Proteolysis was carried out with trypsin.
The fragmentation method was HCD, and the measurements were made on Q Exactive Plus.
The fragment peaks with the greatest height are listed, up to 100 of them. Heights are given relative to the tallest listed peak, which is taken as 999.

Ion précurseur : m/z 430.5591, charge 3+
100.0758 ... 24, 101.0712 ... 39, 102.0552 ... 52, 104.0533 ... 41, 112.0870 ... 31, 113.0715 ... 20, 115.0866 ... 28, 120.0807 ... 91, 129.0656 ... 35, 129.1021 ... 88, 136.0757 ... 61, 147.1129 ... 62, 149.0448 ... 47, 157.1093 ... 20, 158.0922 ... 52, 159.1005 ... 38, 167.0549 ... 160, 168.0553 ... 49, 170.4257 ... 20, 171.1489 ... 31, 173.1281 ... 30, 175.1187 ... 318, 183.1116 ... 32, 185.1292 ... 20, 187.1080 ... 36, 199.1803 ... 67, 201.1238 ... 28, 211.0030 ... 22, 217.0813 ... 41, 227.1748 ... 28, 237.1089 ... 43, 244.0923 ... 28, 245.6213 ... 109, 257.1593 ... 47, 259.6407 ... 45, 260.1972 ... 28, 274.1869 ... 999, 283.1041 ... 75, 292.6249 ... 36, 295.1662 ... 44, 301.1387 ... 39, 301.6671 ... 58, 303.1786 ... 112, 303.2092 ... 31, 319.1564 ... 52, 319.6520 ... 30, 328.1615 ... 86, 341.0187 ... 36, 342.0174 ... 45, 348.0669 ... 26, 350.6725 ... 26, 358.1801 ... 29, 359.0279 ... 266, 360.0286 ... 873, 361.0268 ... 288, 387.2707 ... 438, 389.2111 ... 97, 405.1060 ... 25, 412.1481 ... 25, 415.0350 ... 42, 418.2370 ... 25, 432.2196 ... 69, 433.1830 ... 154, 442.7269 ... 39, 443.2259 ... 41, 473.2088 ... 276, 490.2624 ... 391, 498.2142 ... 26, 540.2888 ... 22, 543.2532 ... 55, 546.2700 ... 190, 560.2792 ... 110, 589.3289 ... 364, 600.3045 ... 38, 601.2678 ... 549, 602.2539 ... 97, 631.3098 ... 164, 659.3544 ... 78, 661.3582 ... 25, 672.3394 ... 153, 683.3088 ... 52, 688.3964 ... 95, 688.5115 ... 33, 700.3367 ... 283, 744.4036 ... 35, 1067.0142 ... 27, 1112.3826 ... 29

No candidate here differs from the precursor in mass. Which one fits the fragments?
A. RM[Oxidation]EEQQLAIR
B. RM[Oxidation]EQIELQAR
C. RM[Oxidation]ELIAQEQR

Pick C, RM[Oxidation]ELIAQEQR. Matches (b and y ions) = 2 for A, 2 for B and 9 for C.

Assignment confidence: near certain
Ion assignments: [(101.0712, "imm(Q)"), (102.0552, "imm(E)"), (104.0533, "imm(M)"), (112.0870, "imm(R-NH3)"), (157.1093, "y1-H2O"), (158.0922, "y1-NH3"), (175.1187, "y1"), (303.1786, "y2"), (432.2196, "y3"), (433.1830, "b3"), (543.2532, "y4-NH3"), (546.2700, "b4"), (560.2792, "y4"), (631.3098, "y5"), (659.3544, "b5"), (744.4036, "y6")]
Likely co-fragmented peptide: SRNDQVVTDVR, charge 3, m/z 430.22; its peaks: y2 274.1869, b3 358.1801, y3 389.2111, b4 473.2088, y4 490.2624, y5 589.3289, b5 601.2678, y6 688.3964, b6 700.3367